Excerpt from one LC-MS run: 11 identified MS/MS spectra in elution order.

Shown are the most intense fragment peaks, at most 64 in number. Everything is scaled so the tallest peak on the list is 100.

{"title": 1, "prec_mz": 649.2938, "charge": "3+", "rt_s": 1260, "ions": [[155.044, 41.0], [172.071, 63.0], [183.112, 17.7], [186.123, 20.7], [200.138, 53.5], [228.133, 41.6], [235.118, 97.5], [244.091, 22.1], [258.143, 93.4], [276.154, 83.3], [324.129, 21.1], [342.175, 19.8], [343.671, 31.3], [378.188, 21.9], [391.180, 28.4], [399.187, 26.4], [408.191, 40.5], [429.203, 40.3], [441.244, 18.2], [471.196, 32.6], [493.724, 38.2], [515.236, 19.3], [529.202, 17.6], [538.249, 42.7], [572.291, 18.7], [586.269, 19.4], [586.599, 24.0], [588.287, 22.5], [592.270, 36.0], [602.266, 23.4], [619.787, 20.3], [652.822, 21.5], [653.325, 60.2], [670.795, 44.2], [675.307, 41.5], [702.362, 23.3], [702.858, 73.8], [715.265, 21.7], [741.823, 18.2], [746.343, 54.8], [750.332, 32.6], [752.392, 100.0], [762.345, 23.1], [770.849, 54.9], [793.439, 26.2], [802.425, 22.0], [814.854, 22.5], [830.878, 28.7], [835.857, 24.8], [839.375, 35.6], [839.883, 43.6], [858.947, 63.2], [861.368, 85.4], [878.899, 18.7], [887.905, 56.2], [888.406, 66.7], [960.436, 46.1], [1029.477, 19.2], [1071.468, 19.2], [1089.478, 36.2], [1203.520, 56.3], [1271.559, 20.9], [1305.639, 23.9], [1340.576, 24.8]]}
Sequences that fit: {"GNPHTVHNEVDAHFDEK": "confident, 99%"}
Monoisotopic mass: 1944.8715 Da
Protein's organism: Flavobacterium johnsoniae
Measured neutral mass: 1944.860 Da
Residues whose order the peaks leave open: G1-N2, T5-V6, E16-K17
Peak annotations: {"235.12": "internal-PH", "258.14": "y2-H2O", "861.37": "y7", "276.15": "y2", "888.41": "y15^2 M+1", "172.07": "b2", "1203.52": "y10", "887.91": "y15^2", "770.85": "y13^2", "746.34": "y6", "960.44": "y8", "670.80": "y11^2", "839.88": "y14^2 M+1", "538.25": "y4", "675.31": "y5", "155.04": "b2-NH3", "429.20": "b8^2", "493.72": "b9^2", "1089.48": "y9", "592.27": "y15^3", "839.38": "y14^2", "471.20": "internal-DAHF", "391.18": "y3", "835.86": "b15^2", "1340.58": "y11", "602.27": "y10^2", "762.35": "y13-NH3^2", "588.29": "b6-H2O", "244.09": "internal-NE", "324.13": "internal-DAH", "1271.56": "b12", "1071.47": "y9-H2O", "572.29": "internal-PHTVH", "878.90": "y15-H2O^2", "529.20": "internal-HFDE"}

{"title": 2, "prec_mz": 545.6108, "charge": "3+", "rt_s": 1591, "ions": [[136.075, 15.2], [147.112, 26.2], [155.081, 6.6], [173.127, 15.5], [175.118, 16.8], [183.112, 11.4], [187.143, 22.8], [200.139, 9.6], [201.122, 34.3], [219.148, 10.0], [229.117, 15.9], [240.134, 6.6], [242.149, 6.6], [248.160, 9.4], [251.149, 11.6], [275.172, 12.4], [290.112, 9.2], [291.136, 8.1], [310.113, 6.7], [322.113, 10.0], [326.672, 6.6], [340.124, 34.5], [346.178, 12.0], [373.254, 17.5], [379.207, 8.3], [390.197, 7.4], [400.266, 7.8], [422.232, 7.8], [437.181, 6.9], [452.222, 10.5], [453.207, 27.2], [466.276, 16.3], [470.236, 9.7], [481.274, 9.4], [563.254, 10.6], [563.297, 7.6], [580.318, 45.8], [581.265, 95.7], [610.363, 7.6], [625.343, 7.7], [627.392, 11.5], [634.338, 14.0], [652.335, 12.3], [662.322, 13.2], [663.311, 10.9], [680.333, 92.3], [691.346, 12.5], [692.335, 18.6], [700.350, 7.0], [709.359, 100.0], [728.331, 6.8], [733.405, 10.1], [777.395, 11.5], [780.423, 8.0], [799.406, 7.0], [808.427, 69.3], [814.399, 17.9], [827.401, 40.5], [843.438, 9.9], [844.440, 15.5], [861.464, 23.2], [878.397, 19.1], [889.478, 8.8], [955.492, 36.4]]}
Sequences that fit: {"SDHLQVFVENYRK": "confident, 99%"}
Monoisotopic mass: 1633.8213 Da
Protein's organism: Flavobacterium johnsoniae
Measured neutral mass: 1633.811 Da
Residues whose order the peaks leave open: S1-H3, Y11-R12
Peak annotations: {"709.36": "y5", "581.27": "b5", "680.33": "b6", "808.43": "y6", "580.32": "y4", "827.40": "b7", "955.49": "y7", "340.12": "b3", "201.12": "internal-VE-CO", "453.21": "b4", "147.11": "y1", "692.34": "y5-NH3", "466.28": "y3", "229.12": "internal-VE", "136.08": "Y immonium", "662.32": "b6-H2O", "691.35": "y5-H2O", "652.34": "a6", "346.18": "y5-H2O^2", "251.15": "internal-HL", "663.31": "b6-NH3", "563.25": "b5-H2O", "322.11": "b3-H2O", "379.21": "internal-HLQ", "291.14": "b5^2", "563.30": "y4-NH3", "799.41": "a7", "242.15": "internal-LQ"}

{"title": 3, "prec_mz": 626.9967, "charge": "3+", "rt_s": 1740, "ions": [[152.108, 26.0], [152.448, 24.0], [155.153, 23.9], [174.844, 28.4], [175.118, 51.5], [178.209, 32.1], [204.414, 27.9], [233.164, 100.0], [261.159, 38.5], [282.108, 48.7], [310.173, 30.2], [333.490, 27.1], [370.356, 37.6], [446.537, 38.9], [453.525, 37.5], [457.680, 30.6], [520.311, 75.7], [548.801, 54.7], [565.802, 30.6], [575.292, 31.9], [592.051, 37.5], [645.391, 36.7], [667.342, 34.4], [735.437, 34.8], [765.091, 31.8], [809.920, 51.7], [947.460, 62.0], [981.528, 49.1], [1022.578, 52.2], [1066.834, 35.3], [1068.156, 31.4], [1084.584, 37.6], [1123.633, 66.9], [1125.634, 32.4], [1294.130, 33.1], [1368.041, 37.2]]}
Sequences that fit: {"LFSSYSATSTVSKPIYK": "probable, 90%"}
Monoisotopic mass: 1877.9775 Da
Protein's organism: Flavobacterium johnsoniae
Measured neutral mass: 1877.968 Da
Residues whose order the peaks leave open: L1-F2, S3-A7, S9-V11, S12-K13, P14-I15, Y16-K17
Peak annotations: {"233.16": "a2", "520.31": "y4", "1123.63": "y10", "1022.58": "y9", "809.92": "y15^2", "261.16": "b2", "735.44": "y6", "310.17": "y2"}

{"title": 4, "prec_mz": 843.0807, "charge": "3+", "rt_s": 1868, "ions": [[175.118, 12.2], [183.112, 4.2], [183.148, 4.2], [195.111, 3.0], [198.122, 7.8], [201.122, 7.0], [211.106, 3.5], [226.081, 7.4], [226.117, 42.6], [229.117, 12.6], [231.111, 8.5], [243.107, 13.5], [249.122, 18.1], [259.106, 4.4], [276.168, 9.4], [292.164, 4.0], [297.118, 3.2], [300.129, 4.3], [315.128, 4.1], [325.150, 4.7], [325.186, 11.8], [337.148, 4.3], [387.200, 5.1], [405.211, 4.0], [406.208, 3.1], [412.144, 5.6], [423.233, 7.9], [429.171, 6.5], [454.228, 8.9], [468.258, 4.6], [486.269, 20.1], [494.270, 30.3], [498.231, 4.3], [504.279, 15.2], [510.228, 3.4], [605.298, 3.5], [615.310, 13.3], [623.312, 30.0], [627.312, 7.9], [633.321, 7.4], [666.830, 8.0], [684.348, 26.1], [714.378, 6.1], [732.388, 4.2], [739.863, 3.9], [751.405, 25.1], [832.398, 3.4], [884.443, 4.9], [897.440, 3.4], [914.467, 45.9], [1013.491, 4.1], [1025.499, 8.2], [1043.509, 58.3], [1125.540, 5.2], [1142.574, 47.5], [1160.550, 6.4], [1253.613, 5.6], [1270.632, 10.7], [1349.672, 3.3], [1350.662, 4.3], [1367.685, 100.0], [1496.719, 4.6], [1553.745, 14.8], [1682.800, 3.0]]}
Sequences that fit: {"EFKVEVNQGEPQVEYKEAFTR": "confident, 99%"}
Monoisotopic mass: 2526.2391 Da
Protein's organism: Flavobacterium johnsoniae
Measured neutral mass: 2526.220 Da
Residues whose order the peaks leave open: E1-K3, N7-Q8
Peak annotations: {"1367.69": "y11", "1043.51": "y8", "1142.57": "y9", "914.47": "y7", "226.12": "internal-PQ", "494.27": "y4", "623.31": "y5", "684.35": "y11^2", "751.41": "y6", "486.27": "b4-H2O", "249.12": "a2", "504.28": "b4", "1553.75": "y13", "243.11": "internal-NQ", "615.31": "b5-H2O", "229.12": "internal-VE", "175.12": "y1", "325.19": "internal-PQV", "1270.63": "y10", "276.17": "y2", "454.23": "internal-EPQV", "1025.50": "y8-H2O", "423.23": "y3", "627.31": "y10-NH3^2", "198.12": "internal-PQ-CO", "633.32": "b5", "201.12": "internal-VE-CO", "429.17": "internal-NQGE", "1160.55": "b10", "714.38": "b6-H2O", "1253.61": "y10-NH3", "1125.54": "y9-NH3", "387.20": "b3-H2O", "1496.72": "y12", "259.11": "b2-H2O", "1350.66": "y11-NH3", "300.13": "internal-NQG", "732.39": "b6", "1013.49": "b9-H2O", "315.13": "internal-QGE", "405.21": "b3", "292.16": "internal-YK", "739.86": "y12-H2O^2", "211.11": "internal-VE-H2O", "605.30": "y5-H2O", "832.40": "y14-H2O^2", "897.44": "y7-NH3", "1349.67": "y11-H2O", "297.12": "internal-QGE-H2O", "406.21": "y3-NH3"}

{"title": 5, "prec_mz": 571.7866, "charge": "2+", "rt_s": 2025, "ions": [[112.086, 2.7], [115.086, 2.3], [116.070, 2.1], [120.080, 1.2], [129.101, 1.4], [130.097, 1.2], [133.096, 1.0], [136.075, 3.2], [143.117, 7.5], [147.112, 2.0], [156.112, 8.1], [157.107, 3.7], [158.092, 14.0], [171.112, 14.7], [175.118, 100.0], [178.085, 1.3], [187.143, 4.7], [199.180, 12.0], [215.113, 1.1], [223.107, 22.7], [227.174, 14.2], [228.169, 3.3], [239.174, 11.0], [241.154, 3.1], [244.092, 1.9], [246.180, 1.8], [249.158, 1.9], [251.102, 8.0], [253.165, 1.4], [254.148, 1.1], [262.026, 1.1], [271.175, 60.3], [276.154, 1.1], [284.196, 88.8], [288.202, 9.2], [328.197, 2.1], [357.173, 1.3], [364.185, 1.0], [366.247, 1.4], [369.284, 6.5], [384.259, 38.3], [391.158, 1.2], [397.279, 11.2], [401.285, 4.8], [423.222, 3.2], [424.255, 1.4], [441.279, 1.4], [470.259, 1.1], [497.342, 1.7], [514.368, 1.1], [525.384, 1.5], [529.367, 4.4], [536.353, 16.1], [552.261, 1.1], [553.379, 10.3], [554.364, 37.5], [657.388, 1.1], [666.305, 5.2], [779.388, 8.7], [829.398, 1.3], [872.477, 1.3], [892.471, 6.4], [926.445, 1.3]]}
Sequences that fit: {"SYLLNEFEK": "probable, 90%"}
Monoisotopic mass: 1141.5655 Da
Protein's organism: Flavobacterium johnsoniae
Measured neutral mass: 1141.559 Da
Residues whose order the peaks leave open: S1-Y2
Peak annotations: {"223.11": "a2", "779.39": "y6", "251.10": "b2", "892.47": "y7", "666.31": "y5", "423.22": "y3", "136.08": "Y immonium", "147.11": "y1", "129.10": "y1-H2O", "120.08": "F immonium", "276.15": "y2", "552.26": "y4", "364.19": "b3"}

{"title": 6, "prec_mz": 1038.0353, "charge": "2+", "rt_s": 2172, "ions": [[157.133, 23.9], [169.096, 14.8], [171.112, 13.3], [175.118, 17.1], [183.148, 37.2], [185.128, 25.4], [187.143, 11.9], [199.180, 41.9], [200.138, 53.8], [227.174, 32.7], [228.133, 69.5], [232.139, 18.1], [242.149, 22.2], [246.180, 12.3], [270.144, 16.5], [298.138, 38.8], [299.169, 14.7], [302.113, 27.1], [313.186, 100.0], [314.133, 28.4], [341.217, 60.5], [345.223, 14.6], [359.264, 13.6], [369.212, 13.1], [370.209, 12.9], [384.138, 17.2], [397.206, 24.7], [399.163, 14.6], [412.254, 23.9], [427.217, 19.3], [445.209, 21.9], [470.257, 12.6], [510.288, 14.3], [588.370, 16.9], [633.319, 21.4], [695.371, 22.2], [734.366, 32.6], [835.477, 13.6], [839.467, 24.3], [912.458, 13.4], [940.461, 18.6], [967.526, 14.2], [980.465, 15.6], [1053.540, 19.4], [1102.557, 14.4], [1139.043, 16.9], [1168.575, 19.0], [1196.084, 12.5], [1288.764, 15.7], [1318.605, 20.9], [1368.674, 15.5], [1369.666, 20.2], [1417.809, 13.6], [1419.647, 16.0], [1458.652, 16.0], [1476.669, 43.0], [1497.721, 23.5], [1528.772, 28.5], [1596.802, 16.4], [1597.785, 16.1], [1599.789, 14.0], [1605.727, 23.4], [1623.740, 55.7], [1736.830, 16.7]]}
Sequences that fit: {"AIQVAPTDISVM[Oxidation]VTGESGVGK": "probable, 90%"}
Monoisotopic mass: 2074.0616 Da
Protein's organism: Flavobacterium johnsoniae
Measured neutral mass: 2074.056 Da
Residues whose order the peaks leave open: A1-I2, A5-V11, M12-V13, G15-K21
Peak annotations: {"313.19": "b3", "734.37": "y8", "1528.77": "y16-CH4SO", "185.13": "b2", "157.13": "a2", "412.25": "b4", "633.32": "y7", "980.47": "y10"}

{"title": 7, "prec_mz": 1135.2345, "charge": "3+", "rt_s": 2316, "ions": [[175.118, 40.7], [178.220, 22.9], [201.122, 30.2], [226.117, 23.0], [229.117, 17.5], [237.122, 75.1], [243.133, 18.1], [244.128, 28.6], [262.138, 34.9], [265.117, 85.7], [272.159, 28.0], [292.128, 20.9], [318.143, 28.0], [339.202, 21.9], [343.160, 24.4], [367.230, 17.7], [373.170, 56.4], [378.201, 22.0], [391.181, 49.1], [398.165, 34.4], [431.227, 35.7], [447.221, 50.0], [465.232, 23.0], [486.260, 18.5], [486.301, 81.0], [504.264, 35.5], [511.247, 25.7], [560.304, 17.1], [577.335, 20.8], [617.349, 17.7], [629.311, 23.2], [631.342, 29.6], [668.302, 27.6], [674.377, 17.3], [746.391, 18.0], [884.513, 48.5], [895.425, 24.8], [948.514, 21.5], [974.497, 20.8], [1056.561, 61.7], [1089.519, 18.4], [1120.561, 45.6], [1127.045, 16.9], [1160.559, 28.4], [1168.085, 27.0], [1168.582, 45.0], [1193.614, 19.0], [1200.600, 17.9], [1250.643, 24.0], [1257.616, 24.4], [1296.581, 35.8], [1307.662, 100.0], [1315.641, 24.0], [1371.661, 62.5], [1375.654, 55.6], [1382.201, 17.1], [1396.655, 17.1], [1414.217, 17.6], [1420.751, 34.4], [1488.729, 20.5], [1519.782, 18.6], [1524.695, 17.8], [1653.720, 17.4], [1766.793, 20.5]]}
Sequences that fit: {"TYLSLALDKPANDISAM[Oxidation]VIGGHGDTTM[Oxidation]IPLTR": "probable, 90%"}
Monoisotopic mass: 3402.7163 Da
Protein's organism: Flavobacterium johnsoniae
Measured neutral mass: 3402.682 Da
Residues whose order the peaks leave open: T1-Y2, L5-I19, G23-D24, T25-I28, P29-T31
Peak annotations: {"1307.66": "y13-CH4SO", "265.12": "b2", "486.30": "y4", "237.12": "a2", "1371.66": "y13", "1056.56": "y10-CH4SO", "447.22": "b4-H2O", "884.51": "y8-CH4SO", "1120.56": "y10", "175.12": "y1", "431.23": "internal-AM[Oxidation]VI", "1420.75": "y14-CH4SO", "398.17": "internal-PAND", "631.34": "b6-H2O", "272.16": "internal-SLA", "511.25": "internal-PANDI", "343.16": "internal-NDI", "1257.62": "y11", "1250.64": "y12-CH4SO", "629.31": "y11^2", "465.23": "b4", "378.20": "b3", "948.51": "y8", "1193.61": "y11-CH4SO", "560.30": "b5-H2O"}

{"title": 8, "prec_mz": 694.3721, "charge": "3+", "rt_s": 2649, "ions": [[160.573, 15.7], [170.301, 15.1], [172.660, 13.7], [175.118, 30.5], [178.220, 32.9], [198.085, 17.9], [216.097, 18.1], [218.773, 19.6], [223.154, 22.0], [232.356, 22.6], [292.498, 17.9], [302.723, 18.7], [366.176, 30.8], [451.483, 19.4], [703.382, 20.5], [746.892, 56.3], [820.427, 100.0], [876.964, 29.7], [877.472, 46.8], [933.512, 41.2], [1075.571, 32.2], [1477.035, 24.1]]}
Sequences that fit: {"QSLLFSALEAVSYNINRR": "probable, 90%"}
Monoisotopic mass: 2080.1065 Da
Protein's organism: Flavobacterium johnsoniae
Measured neutral mass: 2080.094 Da
Residues whose order the peaks leave open: Q1-S2, A7-R17
Peak annotations: {"820.43": "y14^2", "746.89": "y13^2", "877.47": "y15^2 M+1", "933.51": "y16^2", "175.12": "y1", "876.96": "y15^2", "703.38": "y12^2", "216.10": "b2", "198.09": "b2-H2O"}

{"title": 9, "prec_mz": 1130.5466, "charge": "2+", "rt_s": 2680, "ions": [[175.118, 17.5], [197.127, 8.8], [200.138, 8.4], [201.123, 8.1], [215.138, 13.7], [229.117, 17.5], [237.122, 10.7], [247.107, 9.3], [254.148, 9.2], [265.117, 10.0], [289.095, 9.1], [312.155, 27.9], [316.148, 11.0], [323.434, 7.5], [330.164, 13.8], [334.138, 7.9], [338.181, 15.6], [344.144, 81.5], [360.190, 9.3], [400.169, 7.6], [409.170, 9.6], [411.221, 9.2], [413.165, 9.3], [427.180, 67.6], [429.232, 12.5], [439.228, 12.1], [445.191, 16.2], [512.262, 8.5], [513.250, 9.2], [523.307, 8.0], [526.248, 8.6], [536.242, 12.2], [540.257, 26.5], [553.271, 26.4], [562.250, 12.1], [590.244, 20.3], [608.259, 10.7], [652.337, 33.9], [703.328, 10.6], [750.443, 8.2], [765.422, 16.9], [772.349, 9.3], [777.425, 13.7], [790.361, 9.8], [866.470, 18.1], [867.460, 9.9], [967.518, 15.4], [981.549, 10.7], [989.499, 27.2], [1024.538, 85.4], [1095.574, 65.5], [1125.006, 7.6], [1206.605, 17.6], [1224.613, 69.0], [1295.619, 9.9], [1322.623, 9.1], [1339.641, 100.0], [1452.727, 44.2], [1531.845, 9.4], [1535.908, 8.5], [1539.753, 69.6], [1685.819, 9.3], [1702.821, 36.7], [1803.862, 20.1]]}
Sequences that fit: {"IDDLTYSIDEAGTTIVNTYR": "confident, 99%"}
Monoisotopic mass: 2259.0907 Da
Protein's organism: Flavobacterium johnsoniae
Measured neutral mass: 2259.079 Da
Residues whose order the peaks leave open: I1-D2
Peak annotations: {"1339.64": "y12", "1024.54": "y9", "344.14": "b3", "1539.75": "y14", "1224.61": "y11", "1095.57": "y10", "1452.73": "y13", "1702.82": "y15", "652.34": "y5", "312.16": "internal-DLT-H2O", "553.27": "y4", "1803.86": "y16", "866.47": "y7", "1206.61": "y11-H2O", "229.12": "b2", "175.12": "y1", "765.42": "y6", "445.19": "internal-DDLT", "338.18": "y2", "967.52": "y8", "330.16": "internal-DLT", "215.14": "internal-LT", "536.24": "y4-NH3", "439.23": "y3", "316.15": "a3", "237.12": "internal-TY-CO", "703.33": "b6-H2O", "265.12": "internal-TY", "790.36": "b7-H2O", "247.11": "internal-TY-H2O", "1322.62": "y12-NH3", "197.13": "internal-LT-H2O", "201.12": "a2"}

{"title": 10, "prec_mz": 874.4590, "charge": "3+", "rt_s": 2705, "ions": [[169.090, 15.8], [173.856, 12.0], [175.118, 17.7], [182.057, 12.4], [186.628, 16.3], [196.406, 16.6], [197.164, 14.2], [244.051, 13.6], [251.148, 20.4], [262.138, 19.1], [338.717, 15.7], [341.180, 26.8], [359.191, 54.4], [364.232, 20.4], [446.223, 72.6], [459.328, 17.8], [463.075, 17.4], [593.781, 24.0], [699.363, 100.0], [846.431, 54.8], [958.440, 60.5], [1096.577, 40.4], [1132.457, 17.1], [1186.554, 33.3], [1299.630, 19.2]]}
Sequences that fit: {"KIEDNTAADVEILIHLFPGVSPDK": "probable, 90%"}
Monoisotopic mass: 2620.3748 Da
Protein's organism: Flavobacterium johnsoniae
Measured neutral mass: 2620.355 Da
Residues whose order the peaks leave open: K1-D9, V10-E11, H15-L16, P18-V20, D23-K24
Peak annotations: {"699.36": "y7", "446.22": "y4", "958.44": "b9", "846.43": "y8", "359.19": "y3", "1096.58": "y10", "1186.55": "b11", "341.18": "y3-H2O", "593.78": "b11^2", "364.23": "internal-LIH", "251.15": "internal-IH", "1299.63": "b12", "262.14": "y2"}

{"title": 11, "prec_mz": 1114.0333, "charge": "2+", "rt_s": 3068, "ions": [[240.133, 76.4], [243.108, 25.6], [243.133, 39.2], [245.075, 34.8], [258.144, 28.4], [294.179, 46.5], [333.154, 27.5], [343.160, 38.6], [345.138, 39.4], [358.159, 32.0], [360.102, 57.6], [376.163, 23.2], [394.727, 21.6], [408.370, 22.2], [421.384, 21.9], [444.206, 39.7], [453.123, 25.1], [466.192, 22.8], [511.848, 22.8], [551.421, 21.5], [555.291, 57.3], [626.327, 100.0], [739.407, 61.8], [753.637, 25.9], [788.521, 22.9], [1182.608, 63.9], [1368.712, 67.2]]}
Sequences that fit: {"GSLEDEDISVTDQVIANFFK": "probable, 90%"}
Monoisotopic mass: 2226.0692 Da
Protein's organism: Flavobacterium johnsoniae
Measured neutral mass: 2226.052 Da
Residues whose order the peaks leave open: G1-L3, E4-I8, S9-V10, T11-V14, N17-F18, F19-K20
Peak annotations: {"626.33": "y5", "240.13": "b3-H2O", "1368.71": "y12", "1182.61": "y10", "739.41": "y6", "360.10": "internal-DED", "555.29": "y4", "294.18": "y2", "444.21": "internal-VTDQ", "345.14": "internal-TDQ", "243.13": "internal-LE", "343.16": "internal-DQV", "245.08": "internal-ED", "358.16": "internal-LED", "258.14": "b3", "333.15": "internal-ANF"}

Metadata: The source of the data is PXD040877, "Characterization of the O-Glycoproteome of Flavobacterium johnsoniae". The sample under study is from Flavobacterium johnsoniae UW101. Experimental condition: strain: UW101; material: soluble fraction; extract: SDS-PAGE gel bands, trypsin digest. Enzyme used for proteolysis: trypsin. Spectra were acquired on Orbitrap Fusion Lumos.